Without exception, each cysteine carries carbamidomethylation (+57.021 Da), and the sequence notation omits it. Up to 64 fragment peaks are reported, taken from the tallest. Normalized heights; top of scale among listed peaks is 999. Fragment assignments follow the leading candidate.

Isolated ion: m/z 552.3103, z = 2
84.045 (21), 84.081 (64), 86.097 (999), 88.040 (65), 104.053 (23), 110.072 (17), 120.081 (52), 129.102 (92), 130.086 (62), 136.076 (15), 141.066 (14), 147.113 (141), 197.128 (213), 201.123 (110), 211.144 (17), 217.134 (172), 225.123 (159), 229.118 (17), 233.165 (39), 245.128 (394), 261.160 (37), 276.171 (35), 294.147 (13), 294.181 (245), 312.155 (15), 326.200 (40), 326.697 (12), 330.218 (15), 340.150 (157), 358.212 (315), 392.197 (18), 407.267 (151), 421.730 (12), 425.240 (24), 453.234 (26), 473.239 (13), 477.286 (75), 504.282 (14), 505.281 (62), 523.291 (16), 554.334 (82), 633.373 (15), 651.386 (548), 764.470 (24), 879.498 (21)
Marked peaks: 147.113 -> y1 +K, 294.181 -> y2 +F, 407.267 -> y3 +L, 554.334 -> y4 +F, 651.386 -> y5 +P, 326.200 -> y5 2+, 764.470 -> y6 +L, 879.498 -> y7 +D, 225.123 -> b2 +[Gln->pyro-Glu]-QL, 340.150 -> b3 +D, 453.234 -> b4 +L, 129.102 -> y1-H2O, 130.086 -> y1-NH3, 276.171 -> y2-H2O, 84.045 -> a1, 197.128 -> a2, 312.155 -> a3, 425.240 -> a4, 201.123 -> LD-CO internal, 211.144 -> LP internal, 217.134 -> PF-CO internal, 229.118 -> LD internal, 233.165 -> FL-CO internal, 245.128 -> PF internal, 261.160 -> FL internal, 358.212 -> LPF internal, 473.239 -> DLPF internal, 505.281 -> PFLF internal, 84.081 -> immonium K-NH3, 86.097 -> immonium L/I, 88.040 -> immonium D, 120.081 -> immonium F
Top candidate: [Gln->pyro-Glu]-QLDLPFLFK
Match confidence: almost certain
Alternatives: -
Modifications: cyclisation to pyroglutamate on the N-terminus
Formula: C56H82N10O13
Cleavages seen: 7 of 8
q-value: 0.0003
Source protein: Mannose-6-phosphate isomerase (M513_07496, A0A085NE59)
Residues: 88-96
Neutral mass: 1102.606 Da
Residues the ladder does not order: Q1-L2

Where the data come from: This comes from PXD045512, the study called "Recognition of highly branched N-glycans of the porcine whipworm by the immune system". Sampled organism(s): Trichuris suis. The study characterises N-glycans of the porcine whipworm Trichuris suis and tests their recognition by lectins, C-reactive protein and infected pig sera using a natural glycan microarray. The deposited LC-MS/MS run is a proteomic identification of a selected SDS-PAGE gel band from worm material. The sample was digested using trypsin. Run on Q Exactive.